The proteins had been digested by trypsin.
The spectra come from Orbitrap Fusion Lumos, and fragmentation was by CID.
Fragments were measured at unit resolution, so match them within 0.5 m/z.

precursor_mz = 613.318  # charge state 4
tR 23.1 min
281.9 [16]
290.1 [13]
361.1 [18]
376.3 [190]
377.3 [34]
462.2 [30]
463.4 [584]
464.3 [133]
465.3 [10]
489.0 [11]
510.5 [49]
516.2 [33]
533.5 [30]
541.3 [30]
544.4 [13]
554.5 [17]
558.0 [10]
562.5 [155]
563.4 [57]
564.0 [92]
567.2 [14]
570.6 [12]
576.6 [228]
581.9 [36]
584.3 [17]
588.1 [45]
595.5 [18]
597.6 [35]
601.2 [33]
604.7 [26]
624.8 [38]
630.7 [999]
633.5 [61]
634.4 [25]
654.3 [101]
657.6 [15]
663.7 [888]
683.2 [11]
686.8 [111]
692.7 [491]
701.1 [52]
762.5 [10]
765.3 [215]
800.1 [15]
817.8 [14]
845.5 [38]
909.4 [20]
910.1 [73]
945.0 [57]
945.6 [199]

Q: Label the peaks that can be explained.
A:
- y1+, 376.3
- y2+, 463.4
- y3+, 562.5
- y4+, 633.5
- b9++, 588.1
- b11++, 701.1
- b12++, 765.3
- b13+++, 564.0
- b15++, 945.0
- b15+++, 630.7
- b16+++, 663.7
- b17+++, 692.7
- y1+ isotope, 377.3
- y2+ isotope, 464.3
- y3+ isotope, 563.4
- y4+ isotope, 634.4

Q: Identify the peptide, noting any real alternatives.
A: [TMT6plex]-SHNASLHPTPEQC[Carbamidomethyl]EAVSK[TMT6plex]
Certainty: 0.99